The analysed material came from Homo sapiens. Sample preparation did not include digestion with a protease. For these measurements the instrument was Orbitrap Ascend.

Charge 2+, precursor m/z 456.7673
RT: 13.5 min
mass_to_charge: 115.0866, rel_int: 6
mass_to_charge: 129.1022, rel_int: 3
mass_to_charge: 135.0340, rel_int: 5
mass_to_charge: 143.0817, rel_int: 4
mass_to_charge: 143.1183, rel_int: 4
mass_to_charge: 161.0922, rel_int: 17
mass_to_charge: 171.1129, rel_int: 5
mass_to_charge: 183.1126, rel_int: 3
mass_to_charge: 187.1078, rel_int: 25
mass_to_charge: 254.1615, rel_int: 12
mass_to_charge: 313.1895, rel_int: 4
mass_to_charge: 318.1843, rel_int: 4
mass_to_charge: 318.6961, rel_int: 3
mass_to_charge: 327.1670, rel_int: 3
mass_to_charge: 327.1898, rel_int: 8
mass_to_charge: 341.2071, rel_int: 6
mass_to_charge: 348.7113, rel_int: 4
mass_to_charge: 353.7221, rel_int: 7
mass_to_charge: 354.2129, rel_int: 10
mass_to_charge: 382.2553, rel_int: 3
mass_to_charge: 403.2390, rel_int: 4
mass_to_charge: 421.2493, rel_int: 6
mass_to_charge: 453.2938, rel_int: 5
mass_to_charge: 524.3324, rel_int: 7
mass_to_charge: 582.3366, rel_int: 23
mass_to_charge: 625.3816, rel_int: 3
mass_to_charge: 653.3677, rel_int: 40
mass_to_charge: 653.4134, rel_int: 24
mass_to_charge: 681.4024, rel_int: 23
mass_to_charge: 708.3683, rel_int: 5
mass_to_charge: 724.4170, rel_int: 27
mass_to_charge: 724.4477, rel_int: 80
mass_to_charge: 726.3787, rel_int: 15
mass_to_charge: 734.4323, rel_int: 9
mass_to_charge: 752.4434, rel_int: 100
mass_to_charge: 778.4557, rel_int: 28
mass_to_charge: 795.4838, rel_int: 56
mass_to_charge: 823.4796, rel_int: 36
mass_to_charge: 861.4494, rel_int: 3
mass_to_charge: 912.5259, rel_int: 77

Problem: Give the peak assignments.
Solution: [(143.0817, "y2-H2O"), (161.0922, "y2"), (254.1615, "b2"), (313.1895, "y4-H2O"), (341.2071, "b6^2"), (382.2553, "b3"), (403.2390, "b8-H2O^2"), (453.2938, "b4"), (582.3366, "b5"), (653.4134, "a6"), (681.4024, "b6"), (724.4477, "a7"), (734.4323, "b7-H2O"), (752.4434, "b7"), (795.4838, "a8"), (823.4796, "b8"), (912.5259, "prec")]

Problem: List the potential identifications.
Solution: RPKAEVAAA
ID confidence: 0.99
Next best: n/a

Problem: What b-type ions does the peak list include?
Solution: b2, b3, b4, b5, b6, b7 and b8.